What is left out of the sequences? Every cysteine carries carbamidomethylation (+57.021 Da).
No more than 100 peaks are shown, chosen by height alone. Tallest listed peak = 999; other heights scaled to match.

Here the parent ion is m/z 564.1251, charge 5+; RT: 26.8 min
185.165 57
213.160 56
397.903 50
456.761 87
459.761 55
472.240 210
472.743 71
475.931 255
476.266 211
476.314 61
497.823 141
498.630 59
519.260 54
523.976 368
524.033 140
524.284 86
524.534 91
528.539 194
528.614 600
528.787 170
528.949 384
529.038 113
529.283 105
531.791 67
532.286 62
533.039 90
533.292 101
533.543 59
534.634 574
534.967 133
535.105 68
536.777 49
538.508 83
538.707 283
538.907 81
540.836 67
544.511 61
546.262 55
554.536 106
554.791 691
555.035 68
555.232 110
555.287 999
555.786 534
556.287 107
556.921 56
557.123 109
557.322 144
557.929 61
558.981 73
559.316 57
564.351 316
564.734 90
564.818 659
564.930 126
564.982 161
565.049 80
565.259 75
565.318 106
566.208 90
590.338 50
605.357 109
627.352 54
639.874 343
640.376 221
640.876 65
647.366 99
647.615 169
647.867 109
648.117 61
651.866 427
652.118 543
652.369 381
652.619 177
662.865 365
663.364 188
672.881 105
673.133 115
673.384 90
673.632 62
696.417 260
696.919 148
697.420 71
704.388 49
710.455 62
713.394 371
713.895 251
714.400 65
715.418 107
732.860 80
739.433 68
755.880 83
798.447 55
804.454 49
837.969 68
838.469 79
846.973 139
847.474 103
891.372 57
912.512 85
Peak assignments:
* 476.314 = y8²⁺
* 540.836 = y9²⁺ +E
* 605.357 = y10²⁺ +E
* 662.865 = y11²⁺ +D
* 713.394 = y12²⁺ +T
* 475.931 = y12³⁺
* 798.447 = y14²⁺ +GL
* 846.973 = y15²⁺ +P
* 213.160 = b2 +VI
* 639.874 = b12²⁺
* 696.417 = b13²⁺ +L
* 804.454 = b15²⁺ +TD
* 704.388 = y12-H2O²⁺
* 837.969 = y15-H2O²⁺
* 185.165 = a2
* 476.266 = y12³⁺ 13C
* 640.376 = b12²⁺ 13C
* 640.876 = b12²⁺ 13C2
* 663.364 = y11²⁺ 13C
* 696.919 = b13²⁺ 13C
* 697.420 = b13²⁺ 13C2
* 713.895 = y12²⁺ 13C
* 714.400 = y12²⁺ 13C2
* 838.469 = y15-H2O²⁺ 13C
* 847.474 = y15²⁺ 13C
Proposed peptides:
- VIVKKGEQELPGLTDEEKPRIRGPK [highly likely]
Modifications: none | Chemical formula: C124H214N36O38 | Precursor error: -1.0 ppm | Bonds covered: 9 of 24 | Source protein: 40S ribosomal protein S6 (CHLRE_09g400650v5, A8J1G8) | Position in protein: 114-138 | Organism: Chlamydomonas reinhardtii | Measured neutral mass: 2815.589 Da | Peptide ends: one end was not made by the enzyme

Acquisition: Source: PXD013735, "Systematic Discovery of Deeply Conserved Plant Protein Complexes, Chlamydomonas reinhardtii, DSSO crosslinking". The sample was prepared from Chlamydomonas reinhardtii. Recorded for this sample: run type: fraction series; strain: UTEX 90; material: whole-cell native extract; treatment: DSSO crosslinking (0.5 mM, 1 hour); extract: size exclusion chromatography fraction of native extract; fraction: SEC fraction 13. The peptides result from digestion with chymotrypsin. Precursors were fragmented using CID; instrument: Orbitrap Fusion Lumos.